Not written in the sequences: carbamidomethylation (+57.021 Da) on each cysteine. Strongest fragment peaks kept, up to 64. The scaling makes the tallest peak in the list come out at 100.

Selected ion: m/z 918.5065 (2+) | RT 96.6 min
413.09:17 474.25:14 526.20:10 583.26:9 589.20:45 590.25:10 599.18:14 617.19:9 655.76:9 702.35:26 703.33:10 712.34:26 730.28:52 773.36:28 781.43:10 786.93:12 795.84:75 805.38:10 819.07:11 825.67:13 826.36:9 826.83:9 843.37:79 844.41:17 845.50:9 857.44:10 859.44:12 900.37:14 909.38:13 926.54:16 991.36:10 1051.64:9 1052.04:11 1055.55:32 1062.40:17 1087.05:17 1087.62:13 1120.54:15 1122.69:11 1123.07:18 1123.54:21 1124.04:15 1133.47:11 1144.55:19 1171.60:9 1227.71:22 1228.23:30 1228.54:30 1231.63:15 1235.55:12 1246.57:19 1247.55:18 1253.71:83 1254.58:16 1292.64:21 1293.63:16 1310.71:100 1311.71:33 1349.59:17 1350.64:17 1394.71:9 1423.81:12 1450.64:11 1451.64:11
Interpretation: IIDALGPTPVEIDDVIR
Estimated probability: 0.50
Alternative assignments: LIDALGPTPVEIDDVIR (0.50)
I/L variants: identical fragment masses.
Identified fragments, assuming the first:
- y12, 1310.71
- y11, 1253.71
- y6, 730.28
- y12 iso1, 1311.71
- y9, 1055.55
- y6-18 or y13^2, 712.34
- y12-18, 1292.64
- b4, 413.09
- y11 iso1, 1254.58
- precursor-18^2, 909.38
- y7, 859.44
- y13, 1423.81
- y15^2, 805.38
- b5, 526.20
- b8, 781.43
- y5, 617.19
- b6, 583.26

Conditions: The material is from Rhizobium cf. leguminosarum. The study examines how Rhizobium leguminosarum metabolises sulfoquinovose by comparing whole-cell proteomes of cultures grown with and without sulfoquinovose. Five biological replicates per growth condition were analysed by label-free quantification. Enzyme used for proteolysis: trypsin. Acquired on LTQ Orbitrap Elite with CID. Low-resolution MS/MS; allow 0.5 m/z on fragment masses.